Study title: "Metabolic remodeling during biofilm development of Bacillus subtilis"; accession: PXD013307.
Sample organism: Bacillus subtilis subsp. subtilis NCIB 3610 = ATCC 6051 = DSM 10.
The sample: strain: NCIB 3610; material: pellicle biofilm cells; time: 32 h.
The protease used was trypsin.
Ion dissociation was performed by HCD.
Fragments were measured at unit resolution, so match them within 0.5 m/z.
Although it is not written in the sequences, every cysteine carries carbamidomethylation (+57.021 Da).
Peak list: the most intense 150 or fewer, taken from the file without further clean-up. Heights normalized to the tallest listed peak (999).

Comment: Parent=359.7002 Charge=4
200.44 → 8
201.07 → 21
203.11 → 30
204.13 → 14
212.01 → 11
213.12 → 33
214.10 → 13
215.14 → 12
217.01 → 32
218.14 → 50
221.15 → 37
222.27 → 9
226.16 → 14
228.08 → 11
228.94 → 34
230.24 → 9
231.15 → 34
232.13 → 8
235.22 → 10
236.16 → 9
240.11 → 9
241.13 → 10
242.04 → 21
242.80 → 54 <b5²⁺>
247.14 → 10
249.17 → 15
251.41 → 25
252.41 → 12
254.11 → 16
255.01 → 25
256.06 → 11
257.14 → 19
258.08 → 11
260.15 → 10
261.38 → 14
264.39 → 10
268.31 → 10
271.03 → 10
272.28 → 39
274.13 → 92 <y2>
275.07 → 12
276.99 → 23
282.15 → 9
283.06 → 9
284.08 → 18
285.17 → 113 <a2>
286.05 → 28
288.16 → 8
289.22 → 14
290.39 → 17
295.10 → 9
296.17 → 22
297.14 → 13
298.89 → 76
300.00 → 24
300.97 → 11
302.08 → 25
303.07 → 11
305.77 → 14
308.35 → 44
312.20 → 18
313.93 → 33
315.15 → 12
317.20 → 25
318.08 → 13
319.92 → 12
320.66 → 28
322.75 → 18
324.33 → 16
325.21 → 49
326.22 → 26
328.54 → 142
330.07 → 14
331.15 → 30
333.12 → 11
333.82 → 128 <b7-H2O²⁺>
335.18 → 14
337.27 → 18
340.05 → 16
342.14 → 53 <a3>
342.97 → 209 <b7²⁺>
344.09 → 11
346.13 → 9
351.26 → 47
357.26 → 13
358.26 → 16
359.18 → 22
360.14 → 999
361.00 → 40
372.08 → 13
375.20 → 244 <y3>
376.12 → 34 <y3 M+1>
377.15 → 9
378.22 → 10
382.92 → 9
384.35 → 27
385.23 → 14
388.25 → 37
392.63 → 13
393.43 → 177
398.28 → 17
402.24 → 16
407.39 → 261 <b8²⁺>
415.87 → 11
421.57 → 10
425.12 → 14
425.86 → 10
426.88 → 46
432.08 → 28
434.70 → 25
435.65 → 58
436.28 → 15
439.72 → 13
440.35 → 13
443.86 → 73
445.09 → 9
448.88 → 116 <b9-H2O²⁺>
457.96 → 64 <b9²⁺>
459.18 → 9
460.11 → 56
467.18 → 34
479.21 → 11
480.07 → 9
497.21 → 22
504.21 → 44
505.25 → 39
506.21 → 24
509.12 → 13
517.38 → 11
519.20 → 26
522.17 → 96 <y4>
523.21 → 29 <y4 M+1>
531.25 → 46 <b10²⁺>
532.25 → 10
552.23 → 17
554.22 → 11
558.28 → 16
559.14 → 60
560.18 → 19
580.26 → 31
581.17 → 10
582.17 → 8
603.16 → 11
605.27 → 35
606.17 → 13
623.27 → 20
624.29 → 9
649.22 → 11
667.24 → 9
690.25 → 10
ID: RRGGGISETFTVR (confidence 0.99)
Mods: none
Elemental formula: C60H102N22O19
Mass error: +1.8 ppm
Cleavages seen: 6 of 12
Protein: Large ribosomal subunit protein bL19 (rplS, O31742)
Species: Bacillus subtilis
Neutral mass: 1434.772 Da
Residues whose order the peaks leave open: R1-G5, I6-S7, V12-R13